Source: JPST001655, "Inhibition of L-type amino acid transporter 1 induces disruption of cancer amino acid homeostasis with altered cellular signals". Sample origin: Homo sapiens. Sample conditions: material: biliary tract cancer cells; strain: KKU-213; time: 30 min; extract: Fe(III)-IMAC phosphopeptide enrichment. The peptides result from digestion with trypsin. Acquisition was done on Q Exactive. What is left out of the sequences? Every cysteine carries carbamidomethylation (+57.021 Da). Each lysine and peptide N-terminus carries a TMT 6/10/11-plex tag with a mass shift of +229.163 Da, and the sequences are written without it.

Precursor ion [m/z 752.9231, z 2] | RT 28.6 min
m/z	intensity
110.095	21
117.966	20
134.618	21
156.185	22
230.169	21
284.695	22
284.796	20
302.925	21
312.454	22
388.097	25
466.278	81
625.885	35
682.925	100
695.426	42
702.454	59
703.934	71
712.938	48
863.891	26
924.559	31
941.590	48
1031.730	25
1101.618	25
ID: KDRT(+79.97)PPPR
Match probability: 90%
Mods: phosphorylation on T4 | Monoisotopic mass: 1503.8329 Da | Matched intensity: 35% | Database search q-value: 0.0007
Marked peaks:
110.095	21	unassigned
117.966	20	unassigned
134.618	21	unassigned
156.185	22	unassigned
230.169	21	cleaved tag
284.695	22	unassigned
284.796	20	unassigned
302.925	21	unassigned
312.454	22	unassigned
388.097	25	unassigned
466.278	81	y4
625.885	35	unassigned
682.925	100	unassigned
695.426	42	unassigned
702.454	59	b2
703.934	71	prec-H3PO4^2
712.938	48	unassigned
863.891	26	unassigned
924.559	31	unassigned
941.590	48	b4-H3PO4
1031.730	25	unassigned
1101.618	25	unassigned